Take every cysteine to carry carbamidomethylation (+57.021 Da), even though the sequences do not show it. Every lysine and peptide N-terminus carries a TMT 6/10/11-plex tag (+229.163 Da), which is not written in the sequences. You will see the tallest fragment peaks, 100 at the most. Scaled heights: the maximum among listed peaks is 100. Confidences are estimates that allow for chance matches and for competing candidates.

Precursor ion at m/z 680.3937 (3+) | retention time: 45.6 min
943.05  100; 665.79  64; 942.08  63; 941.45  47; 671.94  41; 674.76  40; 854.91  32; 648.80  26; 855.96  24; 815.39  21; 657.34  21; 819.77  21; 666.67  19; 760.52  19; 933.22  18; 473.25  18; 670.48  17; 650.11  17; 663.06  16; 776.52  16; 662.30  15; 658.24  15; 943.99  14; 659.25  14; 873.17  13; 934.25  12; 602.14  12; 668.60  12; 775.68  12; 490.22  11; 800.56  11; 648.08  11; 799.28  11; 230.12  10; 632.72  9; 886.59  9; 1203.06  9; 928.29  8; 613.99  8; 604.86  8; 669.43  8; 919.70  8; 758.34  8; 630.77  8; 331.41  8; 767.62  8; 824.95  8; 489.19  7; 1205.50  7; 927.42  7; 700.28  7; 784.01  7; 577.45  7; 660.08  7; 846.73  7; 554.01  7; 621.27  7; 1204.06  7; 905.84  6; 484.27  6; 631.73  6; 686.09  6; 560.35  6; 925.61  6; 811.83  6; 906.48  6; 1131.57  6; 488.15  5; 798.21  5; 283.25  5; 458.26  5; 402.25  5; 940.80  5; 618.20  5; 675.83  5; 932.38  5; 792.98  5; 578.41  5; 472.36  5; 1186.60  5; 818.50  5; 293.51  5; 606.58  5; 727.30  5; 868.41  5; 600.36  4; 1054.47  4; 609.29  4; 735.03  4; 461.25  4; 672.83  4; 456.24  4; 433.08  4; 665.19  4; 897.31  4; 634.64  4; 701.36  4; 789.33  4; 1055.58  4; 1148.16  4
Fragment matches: 674.76: prec-H2O 3+; 854.91: y(15) 2+; 815.39: y(6); 657.34: y(4); 819.77: y(14) 2+; 473.25: y(2); 799.28: b(6); 886.59: b(7); 758.34: y(5); 489.19: b(3); 784.01: b(14) 2+; 577.45: y(9) 2+; 560.35: y(3); 402.25: b(2); 868.41: b(7)-H2O; 1054.47: b(9); 461.25: a(3)
Best candidate: TASPVNSPAR[Methyl]GTPSPK (prob. 65%); or TASPINSPARGTPSPK (prob. 20%)
More than one sequence is compatible with the scan.
Observed mass: 2038.159 Da

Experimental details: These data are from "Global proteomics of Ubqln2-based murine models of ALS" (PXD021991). The study's record names Homo sapiens and Mus musculus. Digestion was done with trypsin. The fragments were produced by CID. Low-resolution MS/MS; allow 0.5 m/z on fragment masses.